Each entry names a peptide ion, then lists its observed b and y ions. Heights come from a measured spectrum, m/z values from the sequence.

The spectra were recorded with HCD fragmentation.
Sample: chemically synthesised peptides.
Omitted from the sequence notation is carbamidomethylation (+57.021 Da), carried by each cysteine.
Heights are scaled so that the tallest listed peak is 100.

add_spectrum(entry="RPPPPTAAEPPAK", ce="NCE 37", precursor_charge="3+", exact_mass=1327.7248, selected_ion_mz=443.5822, peaks=[(147.11,8,"y1"),(176.11,7,"b3 2+"),(218.15,5,"y2"),(224.64,4,"b4 2+"),(254.16,100,"b2"),(315.20,25,"y3"),(351.21,10,"b3"),(412.26,75,"y4"),(448.27,2,"b4"),(541.30,2,"y5"),(612.34,4,"y6"),(646.37,3,"b6"),(683.37,5,"y7"),(717.40,2,"b7"),(784.42,2,"y8"),(788.44,1,"b8"),(881.47,1,"y9")])

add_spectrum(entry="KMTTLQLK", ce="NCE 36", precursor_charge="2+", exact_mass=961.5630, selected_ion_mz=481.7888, peaks=[(147.11,58,"y1"),(260.14,17,"b2"),(260.20,53,"y2"),(361.19,6,"b3"),(388.26,36,"y3"),(462.24,8,"b4"),(501.34,33,"y4"),(575.32,25,"b5"),(602.39,31,"y5"),(703.43,100,"y6"),(816.46,11,"b7"),(834.48,83,"y7")])

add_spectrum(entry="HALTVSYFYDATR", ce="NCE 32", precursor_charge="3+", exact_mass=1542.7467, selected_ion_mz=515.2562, peaks=[(175.12,17,"y1"),(209.10,20,"b2"),(276.17,6,"y2"),(305.17,3,"b6 2+"),(313.15,5,"y5 2+"),(322.19,10,"b3"),(347.20,50,"y3"),(386.68,3,"y6 2+"),(423.24,16,"b4"),(462.23,71,"y4"),(522.30,15,"b5"),(609.34,25,"b6"),(625.29,100,"y5"),(772.36,61,"y6"),(919.47,4,"b8"),(935.43,10,"y7"),(1022.46,5,"y8")])

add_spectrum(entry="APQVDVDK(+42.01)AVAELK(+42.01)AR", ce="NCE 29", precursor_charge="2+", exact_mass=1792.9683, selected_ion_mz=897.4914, peaks=[(169.10,14,"b2"),(175.12,16,"y1"),(246.16,17,"y2"),(297.16,29,"b3"),(396.22,36,"b4"),(416.26,17,"y3"),(511.25,31,"b5"),(529.35,22,"y4"),(610.32,18,"b6"),(658.39,25,"y5"),(725.35,13,"b7"),(729.43,65,"y6"),(828.49,42,"y7"),(861.97,53,"y15 2+"),(895.45,14,"b8"),(899.53,61,"y8"),(966.49,6,"b9"),(1065.56,15,"b10"),(1069.64,51,"y9"),(1184.66,92,"y10"),(1283.73,41,"y11"),(1398.76,100,"y12"),(1497.83,38,"y13"),(1625.89,18,"y14")])

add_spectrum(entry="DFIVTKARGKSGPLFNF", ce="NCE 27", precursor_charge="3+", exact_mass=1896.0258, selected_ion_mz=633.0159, peaks=[(166.09,32,"y1"),(263.10,87,"b2"),(280.13,32,"y2"),(376.19,35,"b3"),(427.20,6,"y3"),(475.26,6,"b4"),(597.32,3,"y11 2+"),(661.37,6,"y12 2+"),(679.38,16,"b13 2+"),(711.90,42,"y13 2+"),(735.92,42,"b14 2+"),(761.43,100,"y14 2+"),(809.46,77,"b15 2+"),(817.97,77,"y15 2+"),(866.48,32,"b16 2+")])

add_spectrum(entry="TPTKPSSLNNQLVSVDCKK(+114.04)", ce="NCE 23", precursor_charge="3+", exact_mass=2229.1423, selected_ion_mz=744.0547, peaks=[(199.11,4,"b2"),(261.16,7,"y1"),(389.25,3,"y2"),(428.25,9,"b4"),(475.24,7,"y7 2+"),(520.77,4,"b10 2+"),(531.78,3,"y8 2+"),(549.28,12,"y3"),(584.80,42,"b11 2+"),(595.81,4,"y9 2+"),(641.34,44,"b12 2+"),(664.31,33,"y4"),(690.88,25,"b13 2+"),(734.39,11,"b14 2+"),(763.38,22,"y5"),(783.93,4,"b15 2+"),(841.44,9,"b16 2+"),(850.41,100,"y6"),(901.96,17,"y15 2+"),(926.49,7,"b9"),(949.48,65,"y7"),(985.50,5,"b18 2+"),(1040.54,6,"b10"),(1062.56,19,"y8"),(1168.60,6,"b11"),(1281.68,4,"b12")])

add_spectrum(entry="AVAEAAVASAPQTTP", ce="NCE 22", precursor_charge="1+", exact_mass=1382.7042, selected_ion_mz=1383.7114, peaks=[(442.23,3,"b5"),(513.27,14,"b6"),(543.28,100,"y5"),(612.34,34,"b7"),(614.31,26,"y6"),(683.37,59,"b8"),(701.35,12,"y7"),(770.40,26,"b9"),(772.38,16,"y8"),(841.44,60,"b10"),(871.45,5,"y9"),(942.49,3,"y10"),(1066.55,5,"b12"),(1167.60,14,"b13"),(1268.65,43,"b14")])

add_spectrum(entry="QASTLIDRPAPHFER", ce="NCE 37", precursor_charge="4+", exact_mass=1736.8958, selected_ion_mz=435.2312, peaks=[(175.12,48,"y1"),(200.10,2,"b2"),(226.12,3,"y3 2+"),(229.12,2,"y5 3+"),(287.14,6,"b3"),(294.65,12,"y4 2+"),(304.16,16,"y2"),(337.18,8,"y8 3+"),(343.17,14,"y5 2+"),(375.52,3,"y9 3+"),(413.22,13,"y10 3+"),(427.22,8,"y7 2+"),(450.91,11,"y11 3+"),(451.23,75,"y3"),(505.27,54,"y8 2+"),(562.78,41,"y9 2+"),(588.29,36,"y4"),(619.33,100,"y10 2+"),(675.87,56,"y11 2+"),(685.34,28,"y5"),(726.39,11,"y12 2+"),(756.38,6,"y6"),(769.91,4,"y13 2+"),(853.43,40,"y7")])

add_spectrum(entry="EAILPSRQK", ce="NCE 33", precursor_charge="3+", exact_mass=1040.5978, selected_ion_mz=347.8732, peaks=[(147.11,13,"y1"),(201.09,3,"b2"),(259.66,2,"y4 2+"),(275.17,1,"y2"),(308.18,100,"y5 2+"),(364.72,10,"y6 2+"),(431.27,6,"y3"),(518.30,63,"y4"),(615.36,88,"y5"),(728.44,6,"y6")])

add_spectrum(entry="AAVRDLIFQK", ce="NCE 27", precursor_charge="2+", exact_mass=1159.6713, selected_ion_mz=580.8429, peaks=[(143.08,3,"b2"),(147.11,36,"y1"),(275.17,21,"y2"),(313.68,1,"b6 2+"),(370.23,2,"b7 2+"),(398.25,4,"b4"),(422.24,33,"y3"),(443.76,5,"b8 2+"),(507.79,4,"b9 2+"),(509.81,1,"y8 2+"),(513.28,13,"b5"),(535.32,5,"y4"),(626.36,18,"b6"),(648.41,8,"y5"),(739.45,100,"b7"),(763.43,4,"y6"),(886.51,93,"b8"),(1014.57,60,"b9"),(1018.60,1,"y8")])

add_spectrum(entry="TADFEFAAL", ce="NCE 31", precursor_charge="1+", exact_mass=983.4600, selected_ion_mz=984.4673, peaks=[(132.10,5,"y1"),(173.09,25,"b2"),(203.14,15,"y2"),(274.18,4,"y3"),(288.12,100,"b3"),(421.24,5,"y4"),(435.19,38,"b4"),(564.23,46,"b5"),(711.30,19,"b6"),(782.34,16,"b7")])

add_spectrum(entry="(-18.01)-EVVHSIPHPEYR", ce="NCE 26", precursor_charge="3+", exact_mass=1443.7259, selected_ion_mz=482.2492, peaks=[(175.12,2,"y1"),(282.64,66,"y4 2+"),(310.18,7,"b3"),(324.18,1,"b6 2+"),(338.18,18,"y2"),(351.17,4,"y5 2+"),(399.70,33,"y6 2+"),(441.24,29,"b8 2+"),(447.24,16,"b4"),(456.24,5,"y7 2+"),(467.22,7,"y3"),(499.76,23,"y8 2+"),(534.27,7,"b5"),(554.28,5,"b10 2+"),(564.28,100,"y4"),(568.29,18,"y9 2+"),(617.82,1,"y10 2+"),(635.81,1,"b11 2+"),(647.35,28,"b6"),(701.34,3,"y5"),(744.40,12,"b7"),(798.39,12,"y6"),(881.46,10,"b8"),(911.47,1,"y7"),(998.51,1,"y8")])